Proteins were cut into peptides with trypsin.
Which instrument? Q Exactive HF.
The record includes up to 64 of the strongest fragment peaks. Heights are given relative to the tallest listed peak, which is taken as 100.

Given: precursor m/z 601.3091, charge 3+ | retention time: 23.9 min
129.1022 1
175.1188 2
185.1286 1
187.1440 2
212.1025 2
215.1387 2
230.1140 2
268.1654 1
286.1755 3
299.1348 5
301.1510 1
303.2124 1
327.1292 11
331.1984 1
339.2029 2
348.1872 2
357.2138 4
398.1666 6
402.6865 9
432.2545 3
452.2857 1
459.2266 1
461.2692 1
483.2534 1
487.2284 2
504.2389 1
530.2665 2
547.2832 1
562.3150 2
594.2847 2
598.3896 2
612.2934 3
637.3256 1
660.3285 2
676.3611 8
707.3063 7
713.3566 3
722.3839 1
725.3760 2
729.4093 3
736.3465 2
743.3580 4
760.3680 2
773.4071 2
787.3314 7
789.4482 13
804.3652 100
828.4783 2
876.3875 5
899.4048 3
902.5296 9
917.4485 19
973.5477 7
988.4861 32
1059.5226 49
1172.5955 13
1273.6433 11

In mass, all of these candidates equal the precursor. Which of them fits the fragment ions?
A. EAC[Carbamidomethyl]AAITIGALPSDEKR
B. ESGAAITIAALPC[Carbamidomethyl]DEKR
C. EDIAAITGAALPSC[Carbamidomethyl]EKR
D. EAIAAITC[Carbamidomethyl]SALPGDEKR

B, sequence ESGAAITIAALPC[Carbamidomethyl]DEKR. How many b and y ions does each candidate match? 4 for A, 15 for B, 3 for C and 6 for D.

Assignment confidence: 99%
Interpreted peaks: 175.1188 y1, 185.1286 internal AI, 187.1440 internal IT-CO, 215.1387 internal IT, 268.1654 internal AIT-H2O, 286.1755 internal AIT, 303.2124 y2, 327.1292 b4-H2O, 357.2138 internal AAIT, 398.1666 b5-H2O, 402.6865 y6++, 432.2545 y3, 459.2266 y7++, 530.2665 y9++, 547.2832 y4, 612.2934 b7-H2O, 637.3256 y11++, 707.3063 y5, 725.3760 b8-H2O, 787.3314 y6-NH3, 804.3652 y6, 917.4485 y7, 988.4861 y8, 1059.5226 y9, 1172.5955 y10, 1273.6433 y11